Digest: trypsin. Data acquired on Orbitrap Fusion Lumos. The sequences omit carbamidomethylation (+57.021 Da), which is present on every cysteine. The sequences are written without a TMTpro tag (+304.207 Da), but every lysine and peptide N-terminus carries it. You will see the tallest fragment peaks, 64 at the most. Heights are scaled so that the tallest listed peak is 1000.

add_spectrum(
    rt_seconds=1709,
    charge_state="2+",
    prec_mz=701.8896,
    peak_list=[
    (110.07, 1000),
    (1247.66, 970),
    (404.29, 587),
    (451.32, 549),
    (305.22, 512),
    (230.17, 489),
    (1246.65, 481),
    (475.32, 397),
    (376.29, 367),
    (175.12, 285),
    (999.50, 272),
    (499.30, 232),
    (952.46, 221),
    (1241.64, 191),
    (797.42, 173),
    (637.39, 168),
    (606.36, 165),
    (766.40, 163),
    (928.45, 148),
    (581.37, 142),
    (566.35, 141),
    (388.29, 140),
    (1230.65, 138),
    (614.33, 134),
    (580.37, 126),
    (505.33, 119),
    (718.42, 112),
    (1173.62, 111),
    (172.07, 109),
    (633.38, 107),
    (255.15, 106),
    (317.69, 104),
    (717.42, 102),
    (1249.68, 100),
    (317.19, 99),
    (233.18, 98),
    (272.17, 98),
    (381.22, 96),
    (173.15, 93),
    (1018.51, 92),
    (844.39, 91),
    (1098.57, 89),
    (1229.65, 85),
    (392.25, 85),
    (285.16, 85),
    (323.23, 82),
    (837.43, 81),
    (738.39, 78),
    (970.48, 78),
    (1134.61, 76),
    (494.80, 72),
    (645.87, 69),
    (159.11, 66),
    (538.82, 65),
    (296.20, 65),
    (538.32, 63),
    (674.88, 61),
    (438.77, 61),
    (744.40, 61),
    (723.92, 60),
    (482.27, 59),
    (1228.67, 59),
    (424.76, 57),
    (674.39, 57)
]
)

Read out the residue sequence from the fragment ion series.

At charge 2+, a precursor m/z of 701.8896 gives a neutral mass of 1401.765 Da.

The y ions, taken from the C-terminus, build up from water plus a proton (19.018):
y1 451.32: +432.30 = K(+304.21)
y2 566.35: +115.03 = D
y3 637.39: +71.04 = A
y4 797.42: +160.03 = C(+57.02)
y5 928.45: +131.03 = M
y6 999.50: +71.05 = A
From the last y ion to the whole peptide (MH+): 403.27 = V with the terminal +304.21

b series, N-terminal end first, starting from the mass of a proton (1.007):
b1 404.29: +403.28 = V with the terminal +304.21
b2 475.32: +71.03 = A
b3 606.36: +131.04 = M
b4 766.40: +160.04 = C(+57.02)
b5 837.43: +71.03 = A
b6 952.46: +115.03 = D
Spacing between the final b ion and MH+ minus water: 432.30 = K(+304.21)

Sequence matched: VAMCADK (theoretical mass 1401.761 Da).

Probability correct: 99%
Marked peaks:
m/z 451.32: y1+
m/z 566.35: y2+
m/z 637.39: y3+
m/z 797.42: y4+
m/z 928.45: y5+
m/z 999.50: y6+
m/z 404.29: b1+
m/z 475.32: b2+
m/z 606.36: b3+
m/z 766.40: b4+
m/z 837.43: b5+
m/z 952.46: b6+
m/z 376.29: a1+
m/z 305.22: cleaved tag